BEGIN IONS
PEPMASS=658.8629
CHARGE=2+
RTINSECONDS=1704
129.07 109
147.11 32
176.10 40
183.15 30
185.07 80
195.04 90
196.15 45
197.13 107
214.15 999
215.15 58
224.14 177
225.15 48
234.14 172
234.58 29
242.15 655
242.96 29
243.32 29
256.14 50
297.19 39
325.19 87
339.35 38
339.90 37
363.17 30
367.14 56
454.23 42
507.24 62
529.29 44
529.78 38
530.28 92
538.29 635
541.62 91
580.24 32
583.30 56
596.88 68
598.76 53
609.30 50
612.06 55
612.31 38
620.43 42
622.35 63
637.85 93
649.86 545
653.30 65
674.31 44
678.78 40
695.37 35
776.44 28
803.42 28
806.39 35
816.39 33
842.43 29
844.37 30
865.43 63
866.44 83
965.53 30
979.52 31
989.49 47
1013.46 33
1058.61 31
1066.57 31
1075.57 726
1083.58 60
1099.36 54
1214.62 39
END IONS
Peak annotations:
a2: 214.15
y9: 1075.57
b2: 242.15
y9 2+: 538.29
precursor-H2O 2+: 649.86
b2-H2O: 224.14
y2: 234.14
int(PLN): 325.19
y7: 865.43
y5: 622.35
b9: 1083.58
y9-H2O 2+: 529.29
y9-NH3 2+: 529.78
b7-NH3: 806.39
b6: 695.37
y1: 147.11
Likeliest peptide: QIPLNEQFLSK
Conf.: 99%
Modifications: none
Molecular formula: C60H97N15O18
Theoretical neutral mass: 1315.7136 Da
Share of listed intensity explained: 65%
Species: Homo sapiens
Order not fixed by the main ion series: Q1-I2, P3-L4, N5-E6, Q7-L9

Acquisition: Origin (species): Homo sapiens. The sample: strain: HepaRG; material: differentiated HepaRG cells; genotype: vector control. Enzymatic digestion was performed using trypsin. Tandem mass spectra were obtained on 6550 iFunnel Q-TOF LC/MS.